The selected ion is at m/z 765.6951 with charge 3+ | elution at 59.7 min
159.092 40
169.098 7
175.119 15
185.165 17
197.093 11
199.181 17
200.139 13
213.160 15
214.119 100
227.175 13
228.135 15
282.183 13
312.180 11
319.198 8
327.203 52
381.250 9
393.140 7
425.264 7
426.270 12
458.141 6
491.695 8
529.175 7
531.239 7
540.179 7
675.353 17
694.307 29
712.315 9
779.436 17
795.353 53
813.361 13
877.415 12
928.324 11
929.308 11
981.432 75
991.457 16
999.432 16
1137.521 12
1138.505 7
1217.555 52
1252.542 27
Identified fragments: {"y(1)": 175.119, "y(2)": 312.180, "y(3)": 425.264, "y(5)": 675.353, "y(7)": 877.415, "y(8)": 991.457, "y(10)": 1217.555, "b(2)": 214.119, "b(3)": 327.203, "b(4)": 426.270, "b(2)-NH3": 197.093, "internal NYD": 393.140, "internal NYDM[+15.9949]": 540.179}
Peptide: VNIVINYDM[+15.9949]PENSDSYLHR [99%]
Theoretical neutral mass: 2294.0637 Da
Error: -0.1 ppm
Explained intensity: 40%
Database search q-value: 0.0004
Precursor neutral mass: 2294.063 Da
Order taken from the database: V1-N2, I5-M9, P10-E11, S13-D14, S15-Y16

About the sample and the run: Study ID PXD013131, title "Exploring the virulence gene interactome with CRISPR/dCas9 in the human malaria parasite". The analysed material came from Plasmodium falciparum 3D7. Conditions of this sample: strain: 3D7. Digest: trypsin. The peptide ions were fragmented by HCD; the mass spectrometer was Q Exactive HF-X.